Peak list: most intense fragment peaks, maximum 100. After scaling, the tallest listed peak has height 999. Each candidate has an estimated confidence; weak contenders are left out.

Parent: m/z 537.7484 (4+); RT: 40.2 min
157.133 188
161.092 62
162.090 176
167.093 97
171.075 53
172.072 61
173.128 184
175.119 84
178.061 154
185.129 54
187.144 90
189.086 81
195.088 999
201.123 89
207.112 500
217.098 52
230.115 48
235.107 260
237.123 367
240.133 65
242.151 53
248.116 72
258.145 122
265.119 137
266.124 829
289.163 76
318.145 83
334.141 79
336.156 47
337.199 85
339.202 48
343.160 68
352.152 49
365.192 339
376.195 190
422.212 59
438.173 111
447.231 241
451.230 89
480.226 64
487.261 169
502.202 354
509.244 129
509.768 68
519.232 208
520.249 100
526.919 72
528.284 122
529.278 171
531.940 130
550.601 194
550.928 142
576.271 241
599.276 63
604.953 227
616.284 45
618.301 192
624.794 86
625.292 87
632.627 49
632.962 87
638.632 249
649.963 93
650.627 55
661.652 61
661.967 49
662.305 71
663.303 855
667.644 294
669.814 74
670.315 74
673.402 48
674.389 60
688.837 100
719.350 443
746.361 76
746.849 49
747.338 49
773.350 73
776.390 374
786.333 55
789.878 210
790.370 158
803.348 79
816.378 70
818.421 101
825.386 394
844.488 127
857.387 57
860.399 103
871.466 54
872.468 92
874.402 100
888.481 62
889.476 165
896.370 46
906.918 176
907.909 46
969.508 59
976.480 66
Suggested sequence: FSTYASDKDDNKLSEASGGR
Confidence in the match: high, 99%
Elemental formula: C89H138N26O36 | Intensity explained: 37% | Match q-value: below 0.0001 | Observed mass: 2146.964 Da | Order not fixed by the main ion series: N11-K12
Fragment annotation: y7 at 663.303, a2 at 207.112, y16++ at 825.386, y8 at 776.390, y19+++ at 667.644, b2 at 235.107, y18+++ at 638.632, y6 at 576.271, y5 at 447.231, y17+++ at 604.953, y15++ at 789.878, y16+++ at 550.601, y4 at 376.195, y17++ at 906.918, y13++ at 688.837, y12++ isotope at 625.292, y12++ at 624.794, y1 at 175.119, b3-H2O at 318.145, int STY-H2O at 334.141, y3 at 289.163, y14++ at 746.361, y15+++ at 526.919, y16-H2O++ at 816.378, y10++ at 509.768, b2-H2O at 217.098, int STY at 352.152, b3 at 336.156, y12-NH3++ at 616.284
Probably co-isolated: VGTVTMGPSAR/2 at m/z 538.28, with b3 at 258.145, y5 at 487.261, y6 at 618.301, y7 at 719.350, y8 at 818.421

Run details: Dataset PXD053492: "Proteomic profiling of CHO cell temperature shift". The sample derives from Cricetulus griseus. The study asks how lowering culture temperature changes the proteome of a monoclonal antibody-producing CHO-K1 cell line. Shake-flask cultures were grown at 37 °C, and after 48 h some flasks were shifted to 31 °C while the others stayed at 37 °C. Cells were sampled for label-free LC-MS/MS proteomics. Experimental condition: strain: CHO-K1 (monoclonal antibody producing); material: cells; medium: SFM-II; treatment: 37 °C (no shift). Proteins were subjected to digestion with trypsin. Acquired on Orbitrap Eclipse with HCD.